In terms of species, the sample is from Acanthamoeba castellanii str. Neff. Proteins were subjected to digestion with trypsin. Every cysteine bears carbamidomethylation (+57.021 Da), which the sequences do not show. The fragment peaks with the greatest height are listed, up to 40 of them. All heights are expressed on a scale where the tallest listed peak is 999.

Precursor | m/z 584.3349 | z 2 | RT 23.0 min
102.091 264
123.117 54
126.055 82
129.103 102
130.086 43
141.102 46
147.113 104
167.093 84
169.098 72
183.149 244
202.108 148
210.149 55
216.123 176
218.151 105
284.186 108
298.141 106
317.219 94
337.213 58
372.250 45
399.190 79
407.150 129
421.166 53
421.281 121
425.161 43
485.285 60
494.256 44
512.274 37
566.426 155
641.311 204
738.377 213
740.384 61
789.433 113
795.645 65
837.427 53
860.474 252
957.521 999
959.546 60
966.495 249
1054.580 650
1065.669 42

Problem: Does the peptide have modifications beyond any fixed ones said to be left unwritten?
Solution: None.

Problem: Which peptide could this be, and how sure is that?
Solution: IPPAETLEVAK
ID confidence: 99%
Other possibilities: -

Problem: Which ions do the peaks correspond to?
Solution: {"147.113": "y1 +K", "218.151": "y2 +A", "317.219": "y3 +V", "789.433": "y7", "860.474": "y8 +A", "957.521": "y9 +P", "1054.580": "y10 +P", "129.103": "y1-H2O", "130.086": "y1-NH3", "183.149": "a2", "141.102": "internal PA-CO", "169.098": "internal PA", "298.141": "internal PAE", "399.190": "internal PAET", "512.274": "internal PAETL", "641.311": "internal PAETLE"}